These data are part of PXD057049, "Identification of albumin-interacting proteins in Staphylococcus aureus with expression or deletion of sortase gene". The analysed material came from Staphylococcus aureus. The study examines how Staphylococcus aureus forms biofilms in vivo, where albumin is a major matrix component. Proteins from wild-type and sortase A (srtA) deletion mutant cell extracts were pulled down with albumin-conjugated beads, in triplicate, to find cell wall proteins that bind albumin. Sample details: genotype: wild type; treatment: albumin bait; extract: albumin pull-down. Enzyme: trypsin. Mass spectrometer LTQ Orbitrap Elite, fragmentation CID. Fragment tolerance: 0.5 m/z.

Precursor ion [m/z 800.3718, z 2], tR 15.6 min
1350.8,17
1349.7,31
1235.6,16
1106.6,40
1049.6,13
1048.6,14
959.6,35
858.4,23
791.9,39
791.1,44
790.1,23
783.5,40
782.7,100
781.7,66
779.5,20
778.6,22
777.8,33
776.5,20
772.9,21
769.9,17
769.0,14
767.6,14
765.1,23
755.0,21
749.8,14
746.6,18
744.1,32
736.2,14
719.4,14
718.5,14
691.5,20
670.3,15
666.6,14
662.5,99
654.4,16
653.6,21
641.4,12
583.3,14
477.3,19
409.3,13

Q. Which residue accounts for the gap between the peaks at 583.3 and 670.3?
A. The step is 87.0; serine (S) has residue mass 87.0 and matches it.

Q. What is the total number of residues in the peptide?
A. The peptide is 13 residues long.

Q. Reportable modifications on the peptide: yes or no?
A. Yes, list propionamide on C10.

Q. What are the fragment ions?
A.
| m/z | ion |
|---|---|
| 409.3 | y3 +PHR |
| 583.3 | y4 +C[+71.0371] |
| 670.3 | y5 +S |
| 858.4 | y7 +ST |
| 959.6 | y8 +T |
| 1106.6 | y9 +F |
| 1235.6 | y10 +E |
| 1349.7 | y11 +N |
| 744.1 | y12(2+) +H |
| 641.4 | b5 |
| 666.6 | y11-18(2+) |
| 477.3 | b4-17 |
| 791.1 | parent-18(2+) |
| 1350.8 | y11 iso1 |

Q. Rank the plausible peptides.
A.
1) LHNEFTSTSC[+71.0371]PHR 0.90

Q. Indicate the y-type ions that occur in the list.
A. y3, y4, y5, y7, y8, y9, y10, y11 and y12.